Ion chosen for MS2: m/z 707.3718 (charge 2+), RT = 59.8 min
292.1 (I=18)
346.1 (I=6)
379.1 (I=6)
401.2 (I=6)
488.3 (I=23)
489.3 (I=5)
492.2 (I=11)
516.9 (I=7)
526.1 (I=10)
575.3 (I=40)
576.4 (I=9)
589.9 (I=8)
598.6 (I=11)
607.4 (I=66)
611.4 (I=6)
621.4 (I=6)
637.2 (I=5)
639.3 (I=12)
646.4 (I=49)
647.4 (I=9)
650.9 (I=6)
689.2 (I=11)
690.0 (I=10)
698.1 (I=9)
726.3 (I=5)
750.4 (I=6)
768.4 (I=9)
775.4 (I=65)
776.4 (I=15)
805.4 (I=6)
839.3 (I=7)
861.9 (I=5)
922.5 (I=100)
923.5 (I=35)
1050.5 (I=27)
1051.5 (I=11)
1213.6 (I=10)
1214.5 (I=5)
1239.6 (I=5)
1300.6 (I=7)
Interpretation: ISYQFEASSLLR (99%)
PTMs: none
Chemical formula: C64H100N16O20
Precursor error: -0.7 ppm
Share of listed intensity explained: 87%
Bond coverage: 10 of 11
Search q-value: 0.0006
Measured neutral mass: 1412.729 Da
Order taken from the database: none
Interpreted peaks:
y8	922.5
y10^2	607.4
y7	775.4
y6	646.4
y5	575.3
y8 isotope	923.5
y9	1050.5
y4	488.3
y7 isotope	776.4
b5	639.3
b4	492.2
y9 isotope	1051.5
y10	1213.6
y9^2	526.1
p-H2O^2	698.1
b6	768.4
y6 isotope	647.4
y5 isotope	576.4
y11	1300.6
y9-H2O^2	516.9
b7	839.3
y11^2	650.9
b5-H2O	621.4
b3-H2O	346.1
b6-H2O	750.4
y3	401.2
a5	611.4
y4 isotope	489.3
b11	1239.6
y10 isotope	1214.5

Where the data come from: Digested with trypsin. The measurements used LTQ Orbitrap Velos as the mass spectrometer and CID for fragmentation. Fragment m/z values are accurate only to about 0.5.